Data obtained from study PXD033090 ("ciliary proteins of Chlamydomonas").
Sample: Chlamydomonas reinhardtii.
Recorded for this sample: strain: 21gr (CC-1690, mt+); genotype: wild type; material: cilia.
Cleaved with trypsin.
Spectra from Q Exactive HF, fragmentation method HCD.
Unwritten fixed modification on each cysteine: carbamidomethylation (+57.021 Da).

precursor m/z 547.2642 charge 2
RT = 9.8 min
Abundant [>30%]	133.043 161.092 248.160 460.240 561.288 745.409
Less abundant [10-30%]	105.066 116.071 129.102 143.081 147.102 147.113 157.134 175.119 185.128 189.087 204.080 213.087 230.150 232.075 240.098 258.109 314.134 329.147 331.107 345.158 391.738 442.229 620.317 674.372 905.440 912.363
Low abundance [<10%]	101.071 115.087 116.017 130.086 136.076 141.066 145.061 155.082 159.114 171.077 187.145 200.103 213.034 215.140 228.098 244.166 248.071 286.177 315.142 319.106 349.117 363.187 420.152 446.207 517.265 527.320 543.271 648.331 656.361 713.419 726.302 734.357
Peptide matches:
* TSCALTPDTK | 99%
Modifications: only the fixed ones; Elemental formula: C44H76N12O18S; Theoretical neutral mass: 1092.5121 Da; Bonds covered: 8 of 9; Specificity: one end was not made by the enzyme; Residues the ladder does not order: T1-S2
Assignments: {"y1-H2O+": 129.102, "y1-NH3+": 130.086, "C(cam) immonium": 133.043, "y1+": 147.113, "int(AL-CO)": 157.134, "a2+": 161.092, "b2-H2O+": 171.077, "int(AL)": 185.128, "int(LT-CO)": 187.145, "b2+": 189.087, "int(CA-CO)": 204.080, "int(PD)": 213.087, "int(LT)": 215.140, "y2-H2O+": 230.150, "int(CA)": 232.075, "int(SC)": 248.071, "y2+": 248.160, "int(ALT)": 286.177, "int(TPD)": 314.134, "int(SCA)": 319.106, "b3-H2O+": 331.107, "int(CAL)": 345.158, "b3+": 349.117, "y3+": 363.187, "b4+": 420.152, "y4-H2O+": 442.229, "int(CALT)": 446.207, "y4+": 460.240, "y5-H2O+": 543.271, "y5+": 561.288, "y6-H2O+": 656.361, "y6+": 674.372, "y7+": 745.409, "y8+": 905.440}